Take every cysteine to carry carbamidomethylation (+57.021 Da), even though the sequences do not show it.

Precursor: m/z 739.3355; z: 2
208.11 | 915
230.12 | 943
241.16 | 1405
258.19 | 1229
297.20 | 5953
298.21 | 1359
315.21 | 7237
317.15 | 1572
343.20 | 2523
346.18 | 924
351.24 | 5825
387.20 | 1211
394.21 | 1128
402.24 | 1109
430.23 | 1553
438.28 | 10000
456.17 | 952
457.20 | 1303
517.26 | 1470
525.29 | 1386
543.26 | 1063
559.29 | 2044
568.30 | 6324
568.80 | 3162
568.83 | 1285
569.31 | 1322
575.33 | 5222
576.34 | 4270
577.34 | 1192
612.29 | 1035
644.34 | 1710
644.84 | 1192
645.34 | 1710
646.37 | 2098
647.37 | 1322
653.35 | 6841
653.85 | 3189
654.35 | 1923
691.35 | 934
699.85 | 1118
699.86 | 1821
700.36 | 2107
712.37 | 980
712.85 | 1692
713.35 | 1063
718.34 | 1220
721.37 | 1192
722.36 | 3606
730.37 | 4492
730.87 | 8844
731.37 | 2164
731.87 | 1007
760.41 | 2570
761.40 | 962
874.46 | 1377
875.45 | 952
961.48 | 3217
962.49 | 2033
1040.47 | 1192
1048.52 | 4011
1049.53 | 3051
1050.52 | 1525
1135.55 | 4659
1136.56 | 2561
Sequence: GDGLSSSNNAHSGFK
Reliability: 0.99
Close rivals: none in contention
PTMs: none | Molecular formula: C60H92N20O24 | Error: -2.0 ppm | Bond coverage: 11 of 14 | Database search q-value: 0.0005 | Neutral mass: 1476.656 Da | Residues the ladder does not order: G1-D2, G13-K15
Annotation:
- 351.24: y3
- 438.28: y4
- 575.33: y5
- 646.37: y6
- 760.41: y7
- 874.46: y8
- 961.48: y9
- 1048.52: y10
- 1135.55: y11
- 568.30: y11²⁺
- 653.35: y13²⁺
- 230.12: b3
- 343.20: b4
- 430.23: b5
- 517.26: b6
- 718.34: b8
- 1040.47: b11
- 700.36: b8-H2O
- 315.21: a4
- 402.24: a5
- 730.37: parent-H2O²⁺
- 761.40: y7 M+1
- 875.45: y8 M+1
- 962.49: y9 M+1
- 1049.53: y10 M+1
- 1136.56: y11 M+1

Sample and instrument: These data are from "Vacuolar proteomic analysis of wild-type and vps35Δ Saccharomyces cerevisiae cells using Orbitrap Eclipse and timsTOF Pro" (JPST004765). The specimen is from Saccharomyces cerevisiae. The sample: strain: BY4741; material: isolated vacuoles; genotype: vps35 deletion; time: stationary phase. The proteins had been digested by trypsin. Low-resolution MS/MS; allow 0.5 m/z on fragment masses.